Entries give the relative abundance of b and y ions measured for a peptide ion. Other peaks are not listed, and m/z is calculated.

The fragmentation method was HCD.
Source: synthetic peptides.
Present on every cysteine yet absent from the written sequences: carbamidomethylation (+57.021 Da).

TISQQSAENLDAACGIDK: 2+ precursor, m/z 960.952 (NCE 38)
m/z 147.113: 18 <y1> | m/z 215.139: 73 <b2> | m/z 262.140: 72 <y2> | m/z 302.171: 14 <b3> | m/z 375.224: 15 <y3> | m/z 430.230: 5 <b4> | m/z 432.245: 62 <y4> | m/z 558.288: 7 <b5> | m/z 592.276: 100 <y5> | m/z 663.313: 70 <y6>
m/z 734.350: 77 <y7> | m/z 849.377: 58 <y8> | m/z 962.461: 26 <y9> | m/z 1076.504: 28 <y10> | m/z 1205.547: 18 <y11> | m/z 1276.584: 16 <y12> | m/z 1363.616: 22 <y13>

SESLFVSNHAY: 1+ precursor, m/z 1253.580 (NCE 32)
m/z 217.082: 22 <b2> | m/z 304.114: 41 <b3> | m/z 390.177: 100 <y3> | m/z 417.198: 32 <b4> | m/z 504.220: 27 <y4> | m/z 564.266: 45 <b5> | m/z 591.252: 65 <y5> | m/z 690.321: 36 <y6> | m/z 837.389: 21 <y7> | m/z 1001.469: 48 <b9>
m/z 1072.506: 43 <b10>

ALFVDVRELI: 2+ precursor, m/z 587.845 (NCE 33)
m/z 132.102: 8 <y1> | m/z 185.128: 48 <b2> | m/z 245.186: 3 <y2> | m/z 332.197: 27 <b3> | m/z 422.250: 1 <y7^2+> | m/z 431.265: 2 <b4> | m/z 465.756: 1 <b8^2+> | m/z 495.785: 2 <y8^2+> | m/z 530.330: 11 <y4> | m/z 546.292: 1 <b5>
m/z 629.398: 66 <y5> | m/z 744.425: 100 <y6> | m/z 801.462: 2 <b7> | m/z 843.493: 62 <y7> | m/z 930.504: 9 <b8> | m/z 990.562: 75 <y8> | m/z 1043.588: 5 <b9> | m/z 1103.646: 1 <y9>